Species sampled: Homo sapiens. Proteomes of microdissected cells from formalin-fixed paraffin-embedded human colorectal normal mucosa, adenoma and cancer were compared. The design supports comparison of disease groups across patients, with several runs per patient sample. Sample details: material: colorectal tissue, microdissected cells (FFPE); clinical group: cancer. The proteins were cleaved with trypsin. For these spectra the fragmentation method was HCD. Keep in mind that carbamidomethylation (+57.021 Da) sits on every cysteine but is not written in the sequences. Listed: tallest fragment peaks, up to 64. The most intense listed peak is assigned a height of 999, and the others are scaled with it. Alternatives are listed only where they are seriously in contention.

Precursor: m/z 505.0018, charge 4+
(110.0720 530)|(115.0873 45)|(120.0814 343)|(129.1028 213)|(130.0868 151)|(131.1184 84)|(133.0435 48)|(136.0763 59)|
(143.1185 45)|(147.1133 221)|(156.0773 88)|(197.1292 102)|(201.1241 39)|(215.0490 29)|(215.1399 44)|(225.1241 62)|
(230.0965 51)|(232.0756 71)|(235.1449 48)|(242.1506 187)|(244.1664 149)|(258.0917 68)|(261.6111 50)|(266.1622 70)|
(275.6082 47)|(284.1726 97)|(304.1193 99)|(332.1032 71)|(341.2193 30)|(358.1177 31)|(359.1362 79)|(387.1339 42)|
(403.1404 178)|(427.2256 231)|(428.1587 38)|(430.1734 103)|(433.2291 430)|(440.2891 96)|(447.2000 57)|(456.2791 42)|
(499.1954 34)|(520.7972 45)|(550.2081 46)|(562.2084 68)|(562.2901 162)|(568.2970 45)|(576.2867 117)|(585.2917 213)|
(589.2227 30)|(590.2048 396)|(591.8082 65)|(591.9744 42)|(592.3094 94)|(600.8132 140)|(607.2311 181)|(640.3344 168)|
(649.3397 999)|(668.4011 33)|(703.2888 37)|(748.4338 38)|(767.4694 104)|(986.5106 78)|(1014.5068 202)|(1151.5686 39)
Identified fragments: 147.1133 y1, 284.1726 y2, 456.2791 y8^2, 520.7972 y9^2, 600.8132 y10^2, 649.3397 y11^2, 433.2291 y11^3, 232.0756 b2, 403.1404 b4, 550.2081 b5, 607.2311 b6, 129.1028 y1-H2O, 130.0868 y1-NH3, 266.1622 y2-H2O, 591.8082 y10-H2O^2, 640.3344 y11-H2O^2, 589.2227 b6-H2O, 590.2048 b6-NH3, 703.2888 b7-NH3, 201.1241 int. VT, 230.0965 int. PC-CO, 258.0917 int. PC, 332.1032 int. CGN, 387.1339 int. PCE, 110.0720 imm. H, 120.0814 imm. F, 133.0435 imm. C(cam), 592.3094 y10-H2O^2 M+1
Suggested sequence: ACGNFGIPCELRVTSAHK
Certainty: 99%
PTMs: only the fixed ones; Molecular formula: C85H137N27O26S2; Calculated monoisotopic mass: 2015.9670 Da; Bonds covered: 10 of 17; Taxon: Homo sapiens; Residues the ladder does not order: A1-C2, G3-N4, L11-A16